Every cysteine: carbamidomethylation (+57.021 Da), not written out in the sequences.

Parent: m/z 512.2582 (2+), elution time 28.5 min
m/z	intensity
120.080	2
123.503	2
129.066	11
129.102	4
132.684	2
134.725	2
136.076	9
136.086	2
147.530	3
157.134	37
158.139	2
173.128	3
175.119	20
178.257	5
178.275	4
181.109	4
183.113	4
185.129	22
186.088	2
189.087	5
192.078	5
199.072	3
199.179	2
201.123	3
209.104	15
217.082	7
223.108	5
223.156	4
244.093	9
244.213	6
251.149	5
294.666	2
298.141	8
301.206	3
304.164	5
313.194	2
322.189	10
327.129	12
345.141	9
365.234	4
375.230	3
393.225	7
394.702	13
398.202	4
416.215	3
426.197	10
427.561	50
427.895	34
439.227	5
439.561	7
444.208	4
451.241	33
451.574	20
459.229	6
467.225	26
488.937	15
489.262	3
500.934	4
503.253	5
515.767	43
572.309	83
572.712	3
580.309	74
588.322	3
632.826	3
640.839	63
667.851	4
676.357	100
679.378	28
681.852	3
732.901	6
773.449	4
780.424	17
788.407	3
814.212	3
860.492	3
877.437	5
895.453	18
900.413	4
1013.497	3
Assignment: GADTVIYER - 99%
Modifications: none
Molecular formula: C44H70N12O16
Mass error: -1.4 ppm
Backbone bonds with an ion: 7 of 8
Measured neutral mass: 1022.502 Da
Residues whose order the peaks leave open: G1-A2
Peak assignments:
y1+	175.119
y2+	304.164
y3+	467.225
y4+	580.309
y5+	679.378
y6+	780.424
y7+	895.453
b2+	129.066
b3+	244.093
b4+	345.141
b5+	444.208
y7-H2O+	877.437
y7-H2O++	439.227
b4-H2O+	327.129
b5-H2O+	426.197
a5+	416.215
precursor-H2O++	503.253
Imm-Y	136.076

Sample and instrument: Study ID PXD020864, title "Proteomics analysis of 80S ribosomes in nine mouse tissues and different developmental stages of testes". Sample from Mus musculus. Experimental condition: material: brain; time: adult; extract: 80S ribosome (monosome) proteins. Digestion protease: trypsin. MS/MS on Orbitrap Fusion Lumos, fragmentation by HCD.